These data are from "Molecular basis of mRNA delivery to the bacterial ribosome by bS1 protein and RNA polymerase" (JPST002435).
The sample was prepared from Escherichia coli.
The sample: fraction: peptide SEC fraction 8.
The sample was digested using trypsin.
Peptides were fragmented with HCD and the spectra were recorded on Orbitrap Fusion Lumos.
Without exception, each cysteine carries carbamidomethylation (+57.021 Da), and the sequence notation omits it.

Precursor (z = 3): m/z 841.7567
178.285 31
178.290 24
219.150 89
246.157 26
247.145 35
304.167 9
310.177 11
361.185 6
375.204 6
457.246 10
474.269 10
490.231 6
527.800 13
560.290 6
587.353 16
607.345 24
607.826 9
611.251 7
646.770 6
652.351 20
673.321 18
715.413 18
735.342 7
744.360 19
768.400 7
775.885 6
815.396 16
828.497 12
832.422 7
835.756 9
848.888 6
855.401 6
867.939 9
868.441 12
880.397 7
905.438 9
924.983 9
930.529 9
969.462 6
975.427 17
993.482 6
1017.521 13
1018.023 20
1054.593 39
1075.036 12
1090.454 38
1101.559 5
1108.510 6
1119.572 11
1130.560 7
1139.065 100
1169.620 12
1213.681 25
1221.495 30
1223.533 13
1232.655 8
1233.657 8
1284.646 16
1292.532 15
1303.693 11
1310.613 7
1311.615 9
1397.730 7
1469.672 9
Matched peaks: 246.16 [y2 +AR] | 361.19 [y3 +D] | 474.27 [y4 +I] | 587.35 [y5 +I] | 715.41 [y6 +Q] | 828.50 [y7 +I] | 1054.59 [y9 +PE] | 527.80 [y9 2+] | 1169.62 [y10 +D] | 1284.65 [y11 +D] | 1397.73 [y12 +I] | 832.42 [y14 2+ +EH] | 867.94 [y15 2+ +A] | 1017.52 [y17 2+ +WL] | 1075.04 [y18 2+ +D] | 1139.07 [y20 2+ +GA] | 247.15 [b2 +FV] | 304.17 [b3 +G] | 375.20 [b4 +A] | 490.23 [b5 +D] | 1469.67 [b13] | 735.34 [b13 2+] | 457.25 [y4-NH3] | 1101.56 [y19-H2O 2+] | 1130.56 [b20-H2O 2+] | 219.15 [a2] | 835.76 [precursor-H2O 3+] | 868.44 [y15 2+ isotope] | 1018.02 [y17 2+ isotope]
Leading candidate: FVGADWLAEHIDDPEIQIIDAR (prob. 99%)
Elemental formula: C114H171N29O36; Theoretical neutral mass: 2522.2442 Da; Intensity explained: 54%; Bond coverage: 16 of 21; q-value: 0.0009; Source protein: 3-mercaptopyruvate sulfurtransferase (sseA, P58388); Residues: 6-27; Taxon: Escherichia coli; Peptide ends: one end was not made by the enzyme